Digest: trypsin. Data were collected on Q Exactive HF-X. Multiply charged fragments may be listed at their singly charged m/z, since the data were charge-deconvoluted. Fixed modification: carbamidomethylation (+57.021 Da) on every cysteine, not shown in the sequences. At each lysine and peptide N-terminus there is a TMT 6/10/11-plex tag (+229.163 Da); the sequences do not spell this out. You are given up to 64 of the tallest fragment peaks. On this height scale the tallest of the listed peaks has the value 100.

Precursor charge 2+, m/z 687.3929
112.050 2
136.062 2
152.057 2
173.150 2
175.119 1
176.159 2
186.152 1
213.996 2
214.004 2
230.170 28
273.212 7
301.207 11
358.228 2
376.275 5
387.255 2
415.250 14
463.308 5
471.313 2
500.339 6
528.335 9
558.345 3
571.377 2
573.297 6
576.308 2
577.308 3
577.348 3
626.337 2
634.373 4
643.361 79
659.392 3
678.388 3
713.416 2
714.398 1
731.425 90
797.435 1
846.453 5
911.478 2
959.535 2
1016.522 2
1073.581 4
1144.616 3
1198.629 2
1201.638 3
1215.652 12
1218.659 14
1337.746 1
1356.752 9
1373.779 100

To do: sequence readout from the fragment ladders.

Precursor at m/z 687.3929 and 2+, hence neutral mass 1372.771 Da.

y series, read from the C-terminus, beginning at water plus a proton (19.018):
y1 376.275: +357.257 = K(+229.16)
y2 463.308: +87.033 = S
y3 577.348: +114.040 = N
y4 634.373: +57.025 = G
y5 731.425: +97.052 = P
y6 846.453: +115.028 = D
y7 959.535: +113.082 = L/I
y8 1073.581: +114.046 = N
End of the y ladder to MH+: 300.20 = A with the terminal +229.16

b series, read from the N-terminus, starting from a proton (1.007):
b1 301.207: +300.200 = A with the terminal +229.16
b2 415.250: +114.043 = N
b3 528.335: +113.085 = L/I
b4 643.361: +115.026 = D
b6 797.435: +154.074 = a gap that fits G + P (order open)
b7 911.478: +114.043 = N
MH+ minus water minus the last b ion: 444.29 = a gap that fits K(+229.16) + S (order open)

It matches ANLDPGNSK, which is 1372.772 Da by calculation. The masses do not tell L from I, so that choice is not read from the ladders.

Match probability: 0.99
Fragment matches: 376.275 (y1), 463.308 (y2), 577.348 (y3), 634.373 (y4), 731.425 (y5), 846.453 (y6), 959.535 (y7), 1073.581 (y8), 301.207 (b1), 415.250 (b2), 528.335 (b3), 643.361 (b4), 797.435 (b6), 911.478 (b7), 713.416 (y5-H2O), 714.398 (y5-NH3), 626.337 (b4-NH3), 273.212 (a1), 387.255 (a2), 500.339 (a3), 678.388 (precursor-H2O 2+), 1373.779 (precursor), 230.170 (cleaved tag)